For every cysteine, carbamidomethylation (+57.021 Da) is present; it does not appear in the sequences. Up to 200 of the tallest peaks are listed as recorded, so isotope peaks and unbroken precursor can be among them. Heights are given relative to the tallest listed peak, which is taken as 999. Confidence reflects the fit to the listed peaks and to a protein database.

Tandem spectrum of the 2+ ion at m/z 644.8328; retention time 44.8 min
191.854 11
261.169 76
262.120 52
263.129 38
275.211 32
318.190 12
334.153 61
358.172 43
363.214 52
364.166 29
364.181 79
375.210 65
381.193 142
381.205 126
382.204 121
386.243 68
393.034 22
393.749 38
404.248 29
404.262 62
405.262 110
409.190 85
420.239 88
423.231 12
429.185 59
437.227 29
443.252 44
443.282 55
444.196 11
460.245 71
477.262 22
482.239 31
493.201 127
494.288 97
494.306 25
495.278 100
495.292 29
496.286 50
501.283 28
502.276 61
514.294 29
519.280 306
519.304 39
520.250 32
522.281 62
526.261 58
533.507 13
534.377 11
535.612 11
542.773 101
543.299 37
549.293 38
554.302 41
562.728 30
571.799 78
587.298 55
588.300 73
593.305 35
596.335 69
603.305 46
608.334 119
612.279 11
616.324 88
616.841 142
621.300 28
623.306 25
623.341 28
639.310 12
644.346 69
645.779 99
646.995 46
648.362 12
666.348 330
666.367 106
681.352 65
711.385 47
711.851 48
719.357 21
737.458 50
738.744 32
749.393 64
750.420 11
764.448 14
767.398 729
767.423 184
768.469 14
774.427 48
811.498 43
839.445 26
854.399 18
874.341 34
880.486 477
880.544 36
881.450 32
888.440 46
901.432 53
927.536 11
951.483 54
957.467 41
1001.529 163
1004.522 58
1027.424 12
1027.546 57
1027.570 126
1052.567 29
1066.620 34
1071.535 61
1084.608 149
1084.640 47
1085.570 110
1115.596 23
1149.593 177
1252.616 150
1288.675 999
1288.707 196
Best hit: GFGFITFDEKK, very high
Modifications: none
Chemical formula: C62H89N13O17
Share of listed intensity explained: 27%
Precursor neutral mass: 1287.651 Da
Residues the ladder does not order: F2-G3
Peak annotations: 275.211 y2, 404.248 y3, 519.280 y4, 666.348 y5, 767.398 y6, 880.486 y7, 1027.546 y8, 616.324 y10²⁺, 262.120 b3, 409.190 b4, 386.243 y3-H2O, 749.393 y6-H2O, 381.193 a4

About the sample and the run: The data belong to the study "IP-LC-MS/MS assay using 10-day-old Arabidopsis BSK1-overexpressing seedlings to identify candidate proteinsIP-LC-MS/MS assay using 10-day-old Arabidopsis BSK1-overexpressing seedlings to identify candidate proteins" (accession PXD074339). organism=Arabidopsis thaliana. Recorded for this sample: material: seedlings; time: 10 days; extract: anti-GFP immunoprecipitation. The proteins underwent trypsin digestion. Run on timsTOF Pro, fragmented with CID.